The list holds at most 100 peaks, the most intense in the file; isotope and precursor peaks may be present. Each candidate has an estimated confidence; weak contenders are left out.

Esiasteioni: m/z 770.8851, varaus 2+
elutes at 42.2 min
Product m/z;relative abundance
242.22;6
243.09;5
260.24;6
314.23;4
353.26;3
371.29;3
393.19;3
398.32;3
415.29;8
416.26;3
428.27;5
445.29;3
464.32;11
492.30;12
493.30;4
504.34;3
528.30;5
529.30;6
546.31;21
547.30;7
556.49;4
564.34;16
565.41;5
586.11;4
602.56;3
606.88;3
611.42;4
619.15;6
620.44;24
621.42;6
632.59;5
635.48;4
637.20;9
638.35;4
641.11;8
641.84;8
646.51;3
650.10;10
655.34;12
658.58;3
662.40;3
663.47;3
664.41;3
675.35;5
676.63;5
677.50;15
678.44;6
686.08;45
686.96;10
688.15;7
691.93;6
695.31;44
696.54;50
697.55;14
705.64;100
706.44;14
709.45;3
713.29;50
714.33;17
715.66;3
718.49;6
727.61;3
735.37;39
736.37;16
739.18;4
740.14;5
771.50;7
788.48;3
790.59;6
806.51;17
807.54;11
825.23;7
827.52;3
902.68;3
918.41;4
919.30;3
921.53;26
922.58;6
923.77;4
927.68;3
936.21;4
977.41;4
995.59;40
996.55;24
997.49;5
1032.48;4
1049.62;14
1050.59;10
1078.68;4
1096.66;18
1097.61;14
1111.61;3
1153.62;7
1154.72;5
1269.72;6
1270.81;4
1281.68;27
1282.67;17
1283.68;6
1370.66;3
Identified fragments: 242.22 is y2-H2O, 260.24 is y2, 371.29 is y3-NH3, 428.27 is y4-NH3, 445.29 is y4, 464.32 is a5, 492.30 is b5, 493.30 is b5 isotope, 546.31 is y5, 547.30 is y5 isotope, 606.88 is y10^2, 620.44 is b6, 621.42 is b6 isotope, 686.08 is y12^2, 696.54 is b13-H2O^2, 705.64 is b13^2, 709.45 is y6, 718.49 is b7-NH3, 735.37 is b7 or y13^2, 788.48 is y7-H2O, 806.51 is y7, 807.54 is y7 isotope, 921.53 is y8, 922.58 is y8 isotope, 995.59 is b9, 996.55 is b9 isotope, 1049.62 is y9, 1050.59 is y9 isotope, 1078.68 is b10-H2O, 1096.66 is b10, 1097.61 is b10 isotope, 1153.62 is b11, 1154.72 is b11 isotope, 1269.72 is y11, 1270.81 is y11 isotope, 1281.68 is b12, 1282.67 is b12 isotope, 1370.66 is y12
Hits:
* AVTGYKDPYTGQQI 99%
Modified residues: none
Elemental formula: C69H105N17O23
Matched intensity: 57%
Bond coverage: 12 of 13
From protein: Plectin (PLEC, Q15149)
Protein positions: 2910-2923
Protein's organism: Homo sapiens
Specificity: one end was not made by the enzyme
Order not shown by the fragments: A1-V2

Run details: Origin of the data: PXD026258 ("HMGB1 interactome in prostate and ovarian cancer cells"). This one is from Homo sapiens. Recorded for this sample: material: cancer cells. For digestion, trypsin was used. Which instrument and fragmentation? LTQ Orbitrap Velos and CID. MS2 resolution: low (0.5 m/z tolerance).